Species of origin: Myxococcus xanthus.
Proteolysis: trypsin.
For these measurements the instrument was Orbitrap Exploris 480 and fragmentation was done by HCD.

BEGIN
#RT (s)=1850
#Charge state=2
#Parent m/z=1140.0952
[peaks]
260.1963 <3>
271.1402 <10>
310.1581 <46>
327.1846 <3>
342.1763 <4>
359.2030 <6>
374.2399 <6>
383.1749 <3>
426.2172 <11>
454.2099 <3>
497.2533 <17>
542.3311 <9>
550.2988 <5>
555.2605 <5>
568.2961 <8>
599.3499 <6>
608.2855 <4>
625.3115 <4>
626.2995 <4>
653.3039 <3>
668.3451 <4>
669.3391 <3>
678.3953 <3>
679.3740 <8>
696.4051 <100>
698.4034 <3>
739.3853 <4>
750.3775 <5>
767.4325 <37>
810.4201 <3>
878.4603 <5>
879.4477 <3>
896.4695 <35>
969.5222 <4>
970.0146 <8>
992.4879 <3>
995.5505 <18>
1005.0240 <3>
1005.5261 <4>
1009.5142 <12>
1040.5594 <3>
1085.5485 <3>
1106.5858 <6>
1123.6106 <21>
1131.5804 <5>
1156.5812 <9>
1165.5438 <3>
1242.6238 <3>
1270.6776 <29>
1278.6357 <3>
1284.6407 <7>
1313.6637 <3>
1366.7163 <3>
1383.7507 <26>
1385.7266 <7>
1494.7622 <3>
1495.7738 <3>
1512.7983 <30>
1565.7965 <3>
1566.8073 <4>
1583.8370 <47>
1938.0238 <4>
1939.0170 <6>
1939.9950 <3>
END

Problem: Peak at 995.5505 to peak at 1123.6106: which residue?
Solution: That is a gap of 128.0601, so it matches glutamine (Q) (residue mass 128.0586).

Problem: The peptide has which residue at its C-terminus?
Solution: Lysine (K)

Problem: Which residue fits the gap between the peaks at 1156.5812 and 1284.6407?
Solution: For a gap of 128.0595, the match is glutamine (Q), with residue mass 128.0586.

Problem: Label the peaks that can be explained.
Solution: 260.1963 = y2 +LK; 374.2399 = y3 +N; 542.3311 = y5 +PA; 599.3499 = y6 +G; 696.4051 = y7 +P; 767.4325 = y8 +A; 995.5505 = y10 +VE; 1123.6106 = y11 +Q; 1270.6776 = y12 +F; 1383.7507 = y13 +L; 1512.7983 = y14 +E; 1583.8370 = y15 +A; 1938.0238 = y16 +K(bio); 969.5222 = y16++; 1005.0240 = y17++ +A; 1040.5594 = y18++ +A; 271.1402 = b3 +AQA; 342.1763 = b4 +A; 1009.5142 = b8; 1156.5812 = b9 +F; 1284.6407 = b10 +Q; 679.3740 = y7-NH3; 878.4603 = y9-H2O; 879.4477 = y9-NH3; 1106.5858 = y11-NH3; 1366.7163 = y13-NH3; 1495.7738 = y14-NH3; 1566.8073 = y15-NH3; 992.4879 = b8-NH3; 1565.7965 = b13-H2O; 1131.5804 = parent-NH3++; 426.2172 = internal AK(bio); 497.2533 = internal AAK(bio); 550.2988 = internal PGPANL; 555.2605 = internal K(bio)AE; 625.3115 = internal QAAK(bio); 626.2995 = internal AK(bio)AE; 668.3451 = internal K(bio)AEL; 1005.5261 = y17++ M+1; 1939.0170 = y16 M+1

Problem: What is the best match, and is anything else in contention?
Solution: AQAAK(bio)AELFQVEAPGPANLK
Estimated probability: 90%
Not ruled out: none in contention

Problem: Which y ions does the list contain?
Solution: y2, y3, y5, y6, y7, y8, y10, y11, y12, y13, y14, y15, y16, y17 and y18.

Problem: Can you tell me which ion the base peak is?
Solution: The peak at m/z 696.4051 comes from y7, that is, the last 7 residues (PGPANLK), charge 1+.